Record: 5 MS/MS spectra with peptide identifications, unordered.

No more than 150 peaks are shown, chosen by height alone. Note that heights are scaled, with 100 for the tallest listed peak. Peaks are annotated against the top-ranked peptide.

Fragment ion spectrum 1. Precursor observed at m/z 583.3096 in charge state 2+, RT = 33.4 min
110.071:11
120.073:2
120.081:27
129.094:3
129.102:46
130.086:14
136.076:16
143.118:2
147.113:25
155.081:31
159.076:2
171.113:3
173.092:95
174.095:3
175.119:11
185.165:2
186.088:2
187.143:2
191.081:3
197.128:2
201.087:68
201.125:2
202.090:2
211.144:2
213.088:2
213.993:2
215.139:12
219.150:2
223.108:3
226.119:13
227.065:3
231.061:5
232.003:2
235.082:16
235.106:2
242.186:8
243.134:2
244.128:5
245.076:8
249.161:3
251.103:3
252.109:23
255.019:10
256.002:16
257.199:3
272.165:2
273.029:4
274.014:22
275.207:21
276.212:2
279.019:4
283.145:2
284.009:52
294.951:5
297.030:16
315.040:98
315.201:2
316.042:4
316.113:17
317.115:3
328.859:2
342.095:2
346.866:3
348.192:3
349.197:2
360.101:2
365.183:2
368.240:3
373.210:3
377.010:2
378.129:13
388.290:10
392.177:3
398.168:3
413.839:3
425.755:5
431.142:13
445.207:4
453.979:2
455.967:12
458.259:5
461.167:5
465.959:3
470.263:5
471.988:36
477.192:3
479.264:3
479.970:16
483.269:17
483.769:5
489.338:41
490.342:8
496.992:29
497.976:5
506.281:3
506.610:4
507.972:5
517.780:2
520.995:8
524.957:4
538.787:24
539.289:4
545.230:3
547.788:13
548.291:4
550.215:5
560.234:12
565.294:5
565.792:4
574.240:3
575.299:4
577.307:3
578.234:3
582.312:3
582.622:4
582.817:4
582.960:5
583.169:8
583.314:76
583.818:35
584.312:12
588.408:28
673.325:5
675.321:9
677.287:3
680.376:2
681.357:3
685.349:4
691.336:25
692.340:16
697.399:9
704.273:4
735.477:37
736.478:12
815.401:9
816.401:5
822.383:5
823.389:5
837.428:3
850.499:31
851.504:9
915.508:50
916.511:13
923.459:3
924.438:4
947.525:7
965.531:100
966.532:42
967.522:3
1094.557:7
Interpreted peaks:
y1 +K 147.113
y2 +K 275.207
y3 +L 388.290
y4 +T 489.338
y5 +V 588.408
y6 +F 735.477
y6 2+ 368.240
y7 +D 850.499
y7 2+ 425.755
y8 +N[Deamidated] 965.531
y8 2+ 483.269
y9 +E 1094.557
y9 2+ 547.788
b2 +AE 201.087
b3 +N[Deamidated] 316.113
b4 +D 431.142
y1-H2O 129.102
y1-NH3 130.086
y2-H2O 257.199
y8-H2O 947.525
y9-H2O 2+ 538.787
a2 173.092
TL-CO internal 187.143
TL-H2O internal 197.128
VT internal 201.125
TL internal 215.139
EN[Deamidated]-H2O internal 227.065
N[Deamidated]D internal 231.061
LK internal 242.186
EN[Deamidated] internal 245.076
EN[Deamidated]D-H2O internal 342.095
FVT internal 348.192
EN[Deamidated]D internal 360.101
N[Deamidated]DF internal 378.129
imm. F 120.081
a2 isotope 174.095
b2 isotope 202.090
y2 isotope 276.212
b3 isotope 317.115
y8 2+ isotope 483.769
y4 isotope 490.342
y9-H2O 2+ isotope 539.289
y9 2+ isotope 548.291
y6 isotope 736.478
y7 isotope 851.504
y8 isotope 966.532
ID: AEN[Deamidated]DFVTLKK
Reliability: 99%

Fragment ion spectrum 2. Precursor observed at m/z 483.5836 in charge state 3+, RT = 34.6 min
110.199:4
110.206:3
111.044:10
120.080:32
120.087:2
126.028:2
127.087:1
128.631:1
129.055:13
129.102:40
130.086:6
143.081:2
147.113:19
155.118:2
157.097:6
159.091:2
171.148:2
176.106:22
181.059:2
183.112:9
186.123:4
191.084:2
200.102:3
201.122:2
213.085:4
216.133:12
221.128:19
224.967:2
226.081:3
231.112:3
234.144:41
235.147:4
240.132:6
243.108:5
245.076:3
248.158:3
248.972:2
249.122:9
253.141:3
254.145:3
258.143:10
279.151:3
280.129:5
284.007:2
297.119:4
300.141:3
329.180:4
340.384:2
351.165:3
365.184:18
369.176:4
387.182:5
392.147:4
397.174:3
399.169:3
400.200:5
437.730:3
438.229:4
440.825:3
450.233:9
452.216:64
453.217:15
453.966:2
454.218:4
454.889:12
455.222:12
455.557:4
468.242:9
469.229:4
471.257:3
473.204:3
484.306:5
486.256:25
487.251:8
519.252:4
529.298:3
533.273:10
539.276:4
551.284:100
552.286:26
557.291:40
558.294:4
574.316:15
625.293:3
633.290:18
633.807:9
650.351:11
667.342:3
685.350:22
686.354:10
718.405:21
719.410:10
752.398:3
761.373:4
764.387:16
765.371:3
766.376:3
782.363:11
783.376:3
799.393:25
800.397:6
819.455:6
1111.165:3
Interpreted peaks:
y1 +K 147.113
y2 +S 234.144
y3 +M 365.184
y4 +S 452.216
y5 +V 551.284
y6 +V 650.351
y7 +N 764.387
b2 +KE 258.143
b3 +E 387.182
b4 +V 486.256
b5 +A 557.291
b5 2+ 279.151
b6 +Q 685.350
b7 +N 799.393
b7 2+ 400.200
y1-H2O 129.102
y1-NH3 130.086
y2-H2O 216.133
y5-H2O 533.273
y8-H2O 2+ 437.730
b2-H2O 240.132
b3-H2O 369.176
b4-H2O 468.242
b4-NH3 469.229
b5-H2O 539.276
b6-H2O 667.342
b7-NH3 782.363
a5 529.298
AQ internal 200.102
QN internal 243.108
y2 isotope 235.147
y8-H2O 2+ isotope 438.229
y4 isotope 453.217
y4 2nd isotope 454.218
y5 isotope 552.286
b5 isotope 558.294
b6 isotope 686.354
b7 isotope 800.397
ID: KEEVAQNVVSMSK
Reliability: 99%

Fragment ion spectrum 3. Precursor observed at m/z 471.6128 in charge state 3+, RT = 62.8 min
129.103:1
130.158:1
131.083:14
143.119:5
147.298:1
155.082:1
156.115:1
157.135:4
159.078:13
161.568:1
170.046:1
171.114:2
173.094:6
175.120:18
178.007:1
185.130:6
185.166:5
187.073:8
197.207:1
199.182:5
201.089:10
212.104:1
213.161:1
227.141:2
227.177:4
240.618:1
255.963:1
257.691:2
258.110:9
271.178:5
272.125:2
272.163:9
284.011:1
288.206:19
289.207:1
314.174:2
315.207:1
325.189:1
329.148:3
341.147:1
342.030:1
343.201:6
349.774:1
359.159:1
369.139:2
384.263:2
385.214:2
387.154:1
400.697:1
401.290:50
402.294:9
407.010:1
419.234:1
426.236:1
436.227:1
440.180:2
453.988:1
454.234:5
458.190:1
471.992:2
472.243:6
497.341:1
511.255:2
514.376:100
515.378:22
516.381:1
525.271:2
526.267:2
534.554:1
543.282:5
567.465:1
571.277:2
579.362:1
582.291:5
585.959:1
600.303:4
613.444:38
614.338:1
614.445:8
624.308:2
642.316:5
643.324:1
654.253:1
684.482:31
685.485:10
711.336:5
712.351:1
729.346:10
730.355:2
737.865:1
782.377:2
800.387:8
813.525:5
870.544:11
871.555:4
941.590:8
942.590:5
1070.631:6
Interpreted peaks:
y1 +R 175.120
y2 +L 288.206
y3 +L 401.290
y4 +L 514.376
y4 2+ 257.691
y5 +V 613.444
y6 +A 684.482
y7 +E 813.525
y8 +G 870.544
y9 +A 941.590
y10 +E 1070.631
b2 +SA 159.078
b3 +L 272.163
b4 +A 343.201
b6 +EA 543.282
b7 +G 600.303
b8 +E 729.346
b9 +A 800.387
y2-NH3 271.178
y3-NH3 384.263
b4-H2O 325.189
b5-H2O 454.234
b6-H2O 525.271
b7-H2O 582.291
b8-H2O 711.336
b9-H2O 782.377
a2 131.083
a4 315.207
AV-CO internal 143.119
AL-CO internal 157.135
AV internal 171.114
AE-CO internal 173.094
AL internal 185.130
VL-CO internal 185.166
GE internal 187.073
LL-CO internal 199.182
AE internal 201.089
VL internal 213.161
LL internal 227.177
EAG internal 258.110
AEA internal 272.125
LAE internal 314.174
AEAG internal 329.148
ALAE internal 385.214
EAGE internal 387.154
y2 isotope 289.207
y3 isotope 402.294
y4 isotope 515.378
y4 2nd isotope 516.381
y5 isotope 614.445
y6 isotope 685.485
b8 isotope 730.355
y9 isotope 942.590
ID: SALAEAGEAVLLLR
Reliability: 99%

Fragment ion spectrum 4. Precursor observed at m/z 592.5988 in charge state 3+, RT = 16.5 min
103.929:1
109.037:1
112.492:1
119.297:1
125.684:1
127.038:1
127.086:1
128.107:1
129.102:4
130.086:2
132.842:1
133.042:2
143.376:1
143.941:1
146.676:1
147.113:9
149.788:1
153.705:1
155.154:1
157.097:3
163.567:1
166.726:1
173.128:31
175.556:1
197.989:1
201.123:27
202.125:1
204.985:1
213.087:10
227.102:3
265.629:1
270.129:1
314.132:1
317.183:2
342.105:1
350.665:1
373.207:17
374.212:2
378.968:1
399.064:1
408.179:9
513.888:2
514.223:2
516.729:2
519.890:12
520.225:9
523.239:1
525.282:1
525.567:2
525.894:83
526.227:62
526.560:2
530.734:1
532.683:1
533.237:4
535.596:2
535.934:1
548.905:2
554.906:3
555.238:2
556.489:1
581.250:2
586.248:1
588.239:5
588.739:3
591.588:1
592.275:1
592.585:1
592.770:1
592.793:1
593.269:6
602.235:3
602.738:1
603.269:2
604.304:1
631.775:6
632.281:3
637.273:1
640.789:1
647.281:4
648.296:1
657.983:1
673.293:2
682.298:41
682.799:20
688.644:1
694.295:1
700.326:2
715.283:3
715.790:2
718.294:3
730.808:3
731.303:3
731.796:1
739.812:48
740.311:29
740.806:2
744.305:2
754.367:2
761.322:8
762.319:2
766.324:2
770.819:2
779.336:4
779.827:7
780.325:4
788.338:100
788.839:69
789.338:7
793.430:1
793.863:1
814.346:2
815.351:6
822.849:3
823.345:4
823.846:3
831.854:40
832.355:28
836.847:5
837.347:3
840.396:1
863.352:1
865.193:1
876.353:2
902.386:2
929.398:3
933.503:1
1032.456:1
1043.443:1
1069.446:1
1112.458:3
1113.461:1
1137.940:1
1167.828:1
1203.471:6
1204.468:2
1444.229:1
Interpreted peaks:
y1 +K 147.113
y3 +PE 373.207
y4 +C[Carbamidomethyl] 533.237
y5 +N 647.281
y6 +N 761.322
y7 +N[Deamidated] 876.353
y8 +R 1032.456
y8 2+ 516.729
y9 2+ +E 581.250
y10 2+ +T 631.775
y11 2+ +T 682.298
y12 2+ +D 739.812
y13 2+ +P 788.338
y13 3+ 525.894
y14 2+ +S 831.854
y14 3+ 554.906
b2 +IS 201.123
y1-H2O 129.102
y1-NH3 130.086
y11-H2O 2+ 673.293
y12-H2O 2+ 730.808
y13-H2O 2+ 779.336
y13-NH3 2+ 779.827
y14-H2O 2+ 822.849
y14-NH3 2+ 823.345
a2 173.128
PD internal 213.087
PE internal 227.102
PDT internal 314.132
PDTTER internal 700.326
imm. C(cam) 133.042
b2 isotope 202.125
y3 isotope 374.212
y13 3+ isotope 526.227
y13 3+ 2nd isotope 526.560
y14 3+ isotope 555.238
y10 2+ isotope 632.281
y11 2+ isotope 682.799
y12-H2O 2+ isotope 731.303
y12 2+ isotope 740.311
y12 2+ 2nd isotope 740.806
y13-NH3 2+ isotope 780.325
y13 2+ isotope 788.839
y13 2+ 2nd isotope 789.338
y14-NH3 2+ isotope 823.846
y14 2+ isotope 832.355
ID: ISPDTTERN[Deamidated]NNC[Carbamidomethyl]PEK
Reliability: 95%

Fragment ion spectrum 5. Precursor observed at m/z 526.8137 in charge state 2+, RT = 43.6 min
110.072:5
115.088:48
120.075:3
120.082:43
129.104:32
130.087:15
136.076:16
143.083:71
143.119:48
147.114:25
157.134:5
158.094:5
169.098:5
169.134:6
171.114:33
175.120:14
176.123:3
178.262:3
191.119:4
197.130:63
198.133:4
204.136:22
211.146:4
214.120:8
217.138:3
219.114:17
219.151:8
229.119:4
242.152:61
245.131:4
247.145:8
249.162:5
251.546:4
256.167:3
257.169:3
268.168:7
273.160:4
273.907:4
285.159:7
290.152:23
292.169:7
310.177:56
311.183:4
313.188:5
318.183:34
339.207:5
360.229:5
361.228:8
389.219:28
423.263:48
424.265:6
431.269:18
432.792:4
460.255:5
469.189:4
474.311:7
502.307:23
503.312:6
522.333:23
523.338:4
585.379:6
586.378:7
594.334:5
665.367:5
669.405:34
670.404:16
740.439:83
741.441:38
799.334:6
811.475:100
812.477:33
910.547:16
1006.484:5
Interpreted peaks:
y1 +K 147.114
y2 +Y 310.177
y3 +L 423.263
y4 +V 522.333
y5 +F 669.405
y6 +A 740.439
y7 +A 811.475
y8 +V 910.547
b2 +AA 143.083
b3 +V 242.152
b4 +A 313.188
y1-H2O 129.104
y1-NH3 130.087
y2-H2O 292.169
a2 115.088
AV-CO internal 143.119
AV internal 171.114
AF-CO internal 191.119
AF internal 219.114
FV-CO internal 219.151
FV internal 247.145
AAF internal 290.152
AFV internal 318.183
FVL internal 360.229
VAAF internal 389.219
AFVL internal 431.269
imm. F 120.082
imm. Y 136.076
y2 isotope 311.183
y3 isotope 424.265
y4 isotope 523.338
y5 isotope 670.404
y6 isotope 741.441
y7 isotope 812.477
ID: AAVAAFVLYK
Reliability: 99%

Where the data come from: Taxon: Homo sapiens. Peptides were fragmented with HCD.